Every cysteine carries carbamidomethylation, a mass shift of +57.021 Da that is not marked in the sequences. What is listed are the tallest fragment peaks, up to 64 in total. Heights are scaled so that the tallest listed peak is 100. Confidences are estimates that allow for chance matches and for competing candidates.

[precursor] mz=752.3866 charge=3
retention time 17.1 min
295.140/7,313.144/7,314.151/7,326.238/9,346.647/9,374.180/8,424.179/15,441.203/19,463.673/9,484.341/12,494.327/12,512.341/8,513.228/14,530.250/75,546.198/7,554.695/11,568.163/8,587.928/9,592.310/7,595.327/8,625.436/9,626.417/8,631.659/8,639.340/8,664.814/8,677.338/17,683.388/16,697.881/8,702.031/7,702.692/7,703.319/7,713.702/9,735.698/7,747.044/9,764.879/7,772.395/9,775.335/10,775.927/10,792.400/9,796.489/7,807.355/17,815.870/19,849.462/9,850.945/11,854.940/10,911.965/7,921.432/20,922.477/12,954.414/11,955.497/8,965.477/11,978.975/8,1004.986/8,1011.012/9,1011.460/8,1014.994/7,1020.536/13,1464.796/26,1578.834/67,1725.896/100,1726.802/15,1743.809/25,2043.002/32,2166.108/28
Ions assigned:
530.250: y5
677.338: y6 +F
815.870: y16^2
1743.809: y17 +L
965.477: y19^2 +SV
2043.002: y20 +L
326.238: b3 +VLL
512.341: b5 +SV
625.436: b6 +L
796.489: b8 +GN
595.327: b12^2
1464.796: b15 +GFA
1578.834: b16 +N
1725.896: b17 +F
911.965: b18^2 +P
955.497: b19^2 +S
2166.108: b21 +QQ
513.228: y5-17
807.355: y16-17^2
1726.802: y17-17
494.327: b5-18
854.940: b17-17^2
1011.012: b20-17^2
Likeliest peptide: VLLSVLGNHQGAGFANFPSQQA 99%
Monoisotopic mass: 2254.1495 Da
Error: -5.1 ppm
Matched intensity: 58%
Cleavages seen: 12 of 21
Observed mass: 2254.138 Da
Termini: one end was not made by the enzyme
Residues the ladder does not order: V1-L2, S4-V5, G7-N8, H9-A12, G13-A15

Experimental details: Cleaved with trypsin. Data were collected with CID fragmentation on timsTOF Pro.